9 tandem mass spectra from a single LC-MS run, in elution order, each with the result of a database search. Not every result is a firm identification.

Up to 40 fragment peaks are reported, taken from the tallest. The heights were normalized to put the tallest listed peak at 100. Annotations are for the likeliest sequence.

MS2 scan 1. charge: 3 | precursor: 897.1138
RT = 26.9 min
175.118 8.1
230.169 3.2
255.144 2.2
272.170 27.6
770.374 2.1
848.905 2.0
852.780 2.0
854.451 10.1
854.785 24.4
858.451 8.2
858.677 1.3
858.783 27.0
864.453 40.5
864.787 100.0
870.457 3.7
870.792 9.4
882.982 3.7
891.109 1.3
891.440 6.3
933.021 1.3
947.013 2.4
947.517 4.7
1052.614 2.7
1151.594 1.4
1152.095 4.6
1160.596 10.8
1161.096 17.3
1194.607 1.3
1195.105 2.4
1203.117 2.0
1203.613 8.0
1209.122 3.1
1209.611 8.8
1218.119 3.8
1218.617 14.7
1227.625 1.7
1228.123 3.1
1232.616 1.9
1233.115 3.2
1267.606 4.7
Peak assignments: y1 +R at 175.118 | y2 +P at 272.170 | b4 at 1052.614 | b10^2+ at 882.982 | b11^2+ +Q at 947.013 | y2-NH3 at 255.144 | y14-H3PO4^2+ at 770.374 | b16-H3PO4^2+ at 1160.596 | b17-H3PO4^2+ at 1209.122 | p-H3PO4^3+ at 864.453 | p-H2O^3+ at 891.109 | p-NH3^3+ at 891.440 | p-H3PO4^3+ M+1 at 864.787 | b11^2+ M+1 at 947.517 | b16-H3PO4^2+ M+1 at 1161.096
Plausible peptides:
1) [+304.2071]-EK[+304.2071]ADREVQAEQPSSSS[+79.9663]PR	60%
2) [+304.2071]-EK[+304.2071]ADREVQAEQPS[+79.9663]SSSPR	10%
3) [+304.2071]-EK[+304.2071]ADREVQAEQPSS[+79.9663]SSPR	10%
4) [+304.2071]-EK[+304.2071]ADREVQAEQPSSS[+79.9663]SPR	5%
Organism: Homo sapiens

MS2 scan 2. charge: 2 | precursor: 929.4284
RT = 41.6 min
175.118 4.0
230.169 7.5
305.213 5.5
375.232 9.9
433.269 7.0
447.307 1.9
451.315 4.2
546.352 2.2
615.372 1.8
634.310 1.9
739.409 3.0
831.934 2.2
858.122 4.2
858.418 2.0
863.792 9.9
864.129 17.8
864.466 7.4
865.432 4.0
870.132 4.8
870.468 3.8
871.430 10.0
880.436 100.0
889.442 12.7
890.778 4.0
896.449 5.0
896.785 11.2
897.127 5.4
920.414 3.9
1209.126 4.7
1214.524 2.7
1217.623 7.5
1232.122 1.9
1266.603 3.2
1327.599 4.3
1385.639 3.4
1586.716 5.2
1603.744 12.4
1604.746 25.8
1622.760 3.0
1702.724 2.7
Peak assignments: y1 +R at 175.118 | y3 +IS at 375.232 | y6 +SGD at 634.310 | b1 +[+304.2071]-Q at 433.269 | b2 +L at 546.352 | y12-H3PO4 at 1214.524 | y13-H3PO4 at 1327.599 | b3-H3PO4 at 615.372 | b11-H3PO4 at 1385.639 | p-H3PO4^2+ at 880.436 | p-H2O^2+ at 920.414 | cleaved tag at 305.213
Plausible peptides:
1) [+304.2071]-QLS[+79.9663]SSSSYSGDISR	35%
2) [+304.2071]-QLSSS[+79.9663]SSYSGDISR	15%
3) [+304.2071]-QLSS[+79.9663]SSSYSGDISR	15%
4) [+304.2071]-QLSSSS[+79.9663]SYSGDISR	15%
5) another sequence or form	20%

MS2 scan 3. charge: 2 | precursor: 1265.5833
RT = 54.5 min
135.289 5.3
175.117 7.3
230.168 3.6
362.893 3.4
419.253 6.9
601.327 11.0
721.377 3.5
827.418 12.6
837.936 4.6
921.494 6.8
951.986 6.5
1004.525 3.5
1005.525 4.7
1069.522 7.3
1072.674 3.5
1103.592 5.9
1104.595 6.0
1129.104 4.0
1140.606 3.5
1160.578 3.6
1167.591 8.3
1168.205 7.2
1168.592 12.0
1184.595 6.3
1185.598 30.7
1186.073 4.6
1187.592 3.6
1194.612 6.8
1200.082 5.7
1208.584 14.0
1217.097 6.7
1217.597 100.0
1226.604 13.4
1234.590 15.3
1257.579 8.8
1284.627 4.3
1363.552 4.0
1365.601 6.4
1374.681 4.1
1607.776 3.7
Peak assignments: y1 +R at 175.117 | y5 at 601.327 | y7 +PE at 827.418 | b1 +[+304.2071]-N at 419.253 | b4 +SSQ at 721.377 | b6 +SL at 921.494 | b8 +M[+15.9949]V at 1167.591 | b7-CH4SO at 1004.525 | b8-CH4SO at 1103.592 | b10-H2O at 1374.681 | b8-CH4SO M+1 at 1104.595
Plausible peptides:
1) [+304.2071]-NSSQSLM[+15.9949]VPQSGS[+79.9663]PEPESIR	80%
2) [+304.2071]-NSSQSLM[+15.9949]VPQS[+79.9663]GSPEPESIR	10%
Organism: Homo sapiens

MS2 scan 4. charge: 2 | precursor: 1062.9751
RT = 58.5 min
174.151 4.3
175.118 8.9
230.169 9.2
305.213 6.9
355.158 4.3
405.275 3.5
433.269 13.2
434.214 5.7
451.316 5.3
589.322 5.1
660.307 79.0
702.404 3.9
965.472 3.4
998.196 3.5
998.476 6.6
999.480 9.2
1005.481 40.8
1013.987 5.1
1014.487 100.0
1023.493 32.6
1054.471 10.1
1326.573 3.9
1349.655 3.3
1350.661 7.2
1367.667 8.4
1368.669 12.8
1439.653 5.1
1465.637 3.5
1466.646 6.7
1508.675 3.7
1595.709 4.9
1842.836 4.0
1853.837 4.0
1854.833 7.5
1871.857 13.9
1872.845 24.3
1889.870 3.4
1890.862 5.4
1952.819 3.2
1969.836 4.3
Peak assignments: y1 +R at 175.118 | y3 +QM at 434.214 | y5 +PE at 660.307 | b1 +[+304.2071]-Q at 433.269 | b10 at 1465.637 | b3-H3PO4 at 589.322 | b4-H3PO4 at 702.404 | b10-H3PO4 at 1367.667 | a1 at 405.275 | p-H3PO4^2+ at 1013.987 | internal-PEQ at 355.158 | cleaved tag at 305.213 | b10-H3PO4 M+1 at 1368.669
Plausible peptides:
1) [+304.2071]-QSS[+79.9663]LTFQSSDPEQMR	40%
2) [+304.2071]-QS[+79.9663]SLTFQSSDPEQMR	30%
3) [+304.2071]-QSSLT[+79.9663]FQSSDPEQMR	10%
4) [+304.2071]-QSSLTFQS[+79.9663]SDPEQMR	5%
5) another sequence or form	15%
Organism: Homo sapiens

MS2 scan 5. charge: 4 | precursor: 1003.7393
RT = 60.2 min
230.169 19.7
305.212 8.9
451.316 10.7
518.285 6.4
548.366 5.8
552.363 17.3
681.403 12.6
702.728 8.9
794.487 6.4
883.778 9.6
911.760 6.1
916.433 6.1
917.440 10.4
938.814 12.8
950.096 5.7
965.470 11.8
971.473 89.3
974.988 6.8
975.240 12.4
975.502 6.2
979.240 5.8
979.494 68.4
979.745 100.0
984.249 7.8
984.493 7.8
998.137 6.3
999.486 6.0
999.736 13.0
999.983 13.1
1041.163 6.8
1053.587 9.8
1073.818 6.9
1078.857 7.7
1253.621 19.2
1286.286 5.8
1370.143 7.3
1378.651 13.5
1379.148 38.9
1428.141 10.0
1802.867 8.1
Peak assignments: y1 +K[+304.2071] at 451.316 | y2 +T at 552.363 | y3 +E at 681.403 | y4 +L at 794.487 | b3-H3PO4 at 518.285 | p-H3PO4^4+ at 979.240 | p-NH3^4+ at 999.486 | cleaved tag at 305.212 | p-NH3^4+ M+1 at 999.736 | p-NH3^4+ M+2 at 999.983
Plausible peptides:
1) [+304.2071]-S[+79.9663]GSGGGSAK[+304.2071]EPQEERSQQQDDIEELETK[+304.2071]	25%
2) [+304.2071]-SGS[+79.9663]GGGSAK[+304.2071]EPQEERSQQQDDIEELETK[+304.2071]	25%
3) another sequence or form	50%

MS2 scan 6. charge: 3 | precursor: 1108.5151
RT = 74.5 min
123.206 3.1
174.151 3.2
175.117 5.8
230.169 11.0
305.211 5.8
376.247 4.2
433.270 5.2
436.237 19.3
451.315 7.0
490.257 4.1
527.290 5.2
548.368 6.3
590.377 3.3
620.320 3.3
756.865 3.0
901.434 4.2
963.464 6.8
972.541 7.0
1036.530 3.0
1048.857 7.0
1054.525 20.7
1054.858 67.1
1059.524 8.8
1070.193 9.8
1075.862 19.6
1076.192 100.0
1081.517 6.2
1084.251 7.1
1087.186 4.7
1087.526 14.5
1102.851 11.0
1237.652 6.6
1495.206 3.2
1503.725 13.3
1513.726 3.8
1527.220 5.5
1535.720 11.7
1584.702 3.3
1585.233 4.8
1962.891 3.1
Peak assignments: y1 +R at 175.117 | y4 +EVS at 490.257 | y7^2+ +PQR at 436.237 | b1 +[+304.2071]-A at 376.247 | b3 +TL at 590.377 | b10 at 1237.652 | y9-H3PO4^2+ at 527.290 | y11-H3PO4^2+ at 620.320 | y14-H3PO4^2+ at 756.865 | p-H3PO4^3+ at 1075.862 | p-CH4SO^3+ at 1087.186 | cleaved tag at 305.211 | p-CH4SO^3+ M+1 at 1087.526
Plausible peptides:
1) [+304.2071]-ATLSSTSGLDLM[+15.9949]SESGEGEIS[+79.9663]PQREVSR	90%
Bond coverage: 6 of 27; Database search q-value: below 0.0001; Organism: Homo sapiens

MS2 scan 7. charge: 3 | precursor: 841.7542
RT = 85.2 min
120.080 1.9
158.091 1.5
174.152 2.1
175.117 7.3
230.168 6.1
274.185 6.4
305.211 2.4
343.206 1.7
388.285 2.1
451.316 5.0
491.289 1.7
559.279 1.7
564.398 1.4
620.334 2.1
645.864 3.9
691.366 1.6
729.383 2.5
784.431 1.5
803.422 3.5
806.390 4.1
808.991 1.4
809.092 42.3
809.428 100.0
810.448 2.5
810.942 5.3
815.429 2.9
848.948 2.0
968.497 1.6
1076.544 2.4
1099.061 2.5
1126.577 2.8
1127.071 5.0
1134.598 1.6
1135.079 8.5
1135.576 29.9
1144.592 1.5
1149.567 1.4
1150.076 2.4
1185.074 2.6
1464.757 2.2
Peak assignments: y1 +R at 175.117 | y2 +V at 274.185 | b1 +[+304.2071]-W at 491.289 | b2 +E at 620.334 | b3 +A at 691.366 | b4 +D at 806.390 | b8^2+ at 784.431 | b9^2+ +E at 848.948 | y1-NH3 at 158.091 | y3-H3PO4 at 343.206 | y5-H3PO4 at 559.279 | y7-H3PO4 at 729.383 | y9-H3PO4^2+ at 645.864 | y12-H3PO4^2+ at 810.448 | b14-H3PO4^2+ at 1076.544 | p-H3PO4^3+ at 809.092 | cleaved tag at 305.211 | p-H3PO4^3+ M+1 at 809.428
Plausible peptides:
1) [+304.2071]-WEADTLDK[+304.2071]EGLSES[+79.9663]VR	80%
2) [+304.2071]-WEADTLDK[+304.2071]EGLS[+79.9663]ESVR	20%
Organism: Homo sapiens

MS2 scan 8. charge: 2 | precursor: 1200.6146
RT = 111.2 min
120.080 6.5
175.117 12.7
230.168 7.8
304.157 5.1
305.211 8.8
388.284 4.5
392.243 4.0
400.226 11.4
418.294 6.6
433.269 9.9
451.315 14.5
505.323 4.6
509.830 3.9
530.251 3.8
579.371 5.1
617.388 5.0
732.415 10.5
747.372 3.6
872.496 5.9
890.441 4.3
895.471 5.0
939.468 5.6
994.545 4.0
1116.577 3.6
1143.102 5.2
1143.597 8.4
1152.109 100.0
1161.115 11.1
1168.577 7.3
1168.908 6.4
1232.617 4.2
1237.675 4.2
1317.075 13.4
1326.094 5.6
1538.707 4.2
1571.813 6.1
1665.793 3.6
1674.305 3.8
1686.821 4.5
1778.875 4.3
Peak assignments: y1 +R at 175.117 | y3 +PQ at 400.226 | b1 +[+304.2071]-Q at 433.269 | b3 +AL at 617.388 | b4 +D at 732.415 | b5 +Y at 895.471 | b6 +V at 994.545 | cleaved tag at 305.211
Plausible peptides:
1) [+304.2071]-QALDYVELS[+79.9663]PLTQASPQR	45%
2) [+304.2071]-QALDYVELSPLTQAS[+79.9663]PQR	40%
3) another sequence or form	15%
Organism: Homo sapiens

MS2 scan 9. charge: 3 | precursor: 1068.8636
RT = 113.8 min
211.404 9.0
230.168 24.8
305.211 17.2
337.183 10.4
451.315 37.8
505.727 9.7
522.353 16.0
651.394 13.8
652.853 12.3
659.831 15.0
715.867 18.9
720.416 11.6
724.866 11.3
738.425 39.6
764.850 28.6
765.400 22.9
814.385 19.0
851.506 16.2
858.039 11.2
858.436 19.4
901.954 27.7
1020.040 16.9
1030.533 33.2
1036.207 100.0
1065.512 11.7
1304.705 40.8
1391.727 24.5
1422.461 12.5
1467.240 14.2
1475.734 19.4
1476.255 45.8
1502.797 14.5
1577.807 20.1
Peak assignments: y1 +K[+304.2071] at 451.315 | y2 +A at 522.353 | y3 +E at 651.394 | y4 +S at 738.425 | y5 +L at 851.506 | y9 at 1304.705 | y9^2+ at 652.853 | y10 +S at 1391.727 | y11 +W at 1577.807 | b10^2+ at 764.850 | b11^2+ +V at 814.385 | y4-H2O at 720.416 | b10-H3PO4^2+ at 715.867 | b11-H3PO4^2+ at 765.400 | b12-H3PO4^2+ at 858.436 | b13-H3PO4^2+ at 901.954 | p-H3PO4^3+ at 1036.207 | cleaved tag at 305.211
Plausible peptides:
1) [+304.2071]-S[+79.9663]QERDNLGMLVWSPNQNLSEAK[+304.2071]	90%
Bond coverage: 9 of 21; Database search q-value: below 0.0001

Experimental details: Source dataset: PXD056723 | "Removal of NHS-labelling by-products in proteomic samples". Species in the dataset: Homo sapiens and Bos taurus. For digestion, trypsin was used. Instrument: Orbitrap Ascend, HCD.